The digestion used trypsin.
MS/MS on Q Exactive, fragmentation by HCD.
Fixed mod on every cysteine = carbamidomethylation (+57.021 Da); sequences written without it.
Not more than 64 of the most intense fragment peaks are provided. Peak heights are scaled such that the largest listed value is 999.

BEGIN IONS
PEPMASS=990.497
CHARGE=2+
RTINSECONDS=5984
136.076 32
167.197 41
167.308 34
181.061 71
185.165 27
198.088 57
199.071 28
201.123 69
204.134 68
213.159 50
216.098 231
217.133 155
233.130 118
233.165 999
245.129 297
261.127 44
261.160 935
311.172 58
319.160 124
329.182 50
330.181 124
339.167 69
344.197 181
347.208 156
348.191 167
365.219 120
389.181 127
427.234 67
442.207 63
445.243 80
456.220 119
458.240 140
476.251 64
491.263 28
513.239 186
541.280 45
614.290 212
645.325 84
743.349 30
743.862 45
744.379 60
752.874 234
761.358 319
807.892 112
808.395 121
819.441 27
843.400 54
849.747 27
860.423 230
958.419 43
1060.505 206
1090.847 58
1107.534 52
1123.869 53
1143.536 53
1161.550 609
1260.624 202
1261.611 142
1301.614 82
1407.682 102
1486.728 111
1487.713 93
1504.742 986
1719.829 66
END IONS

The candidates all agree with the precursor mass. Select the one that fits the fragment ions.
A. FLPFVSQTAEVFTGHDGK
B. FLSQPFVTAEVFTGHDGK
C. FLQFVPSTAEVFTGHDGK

B - FLSQPFVTAEVFTGHDGK.

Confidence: 0.99
Identified fragments: a2 233.165, y14 1504.742, b2 261.160, y11 1161.550, y7 761.358, int PF 245.129, y14 2+ 752.874, int SQ 216.098, y8 860.423, y6 614.290, y10 1060.505, y12 1260.624, y5 513.239, int PFV 344.197, b3 348.191, int PF-CO 217.133, b4-H2O 458.240, b3-H2O 330.181, y3 319.160, y15-NH3 2+ 808.395, y4 456.220, y15-H2O 2+ 807.892, y14-H2O 1486.728, y13 1407.682, y14-NH3 1487.713, int PFVTAE 645.325, int PFVT 445.243, int LS 201.123, y2 204.134, y16 1719.829, b4 476.251, int LSQ-H2O 311.172, int SQ-H2O 198.088, y8-NH3 843.400, y11-H2O 1143.536, int LSQ 329.182, y14-H2O 2+ 743.862, y7-H2O 743.349, b7 819.441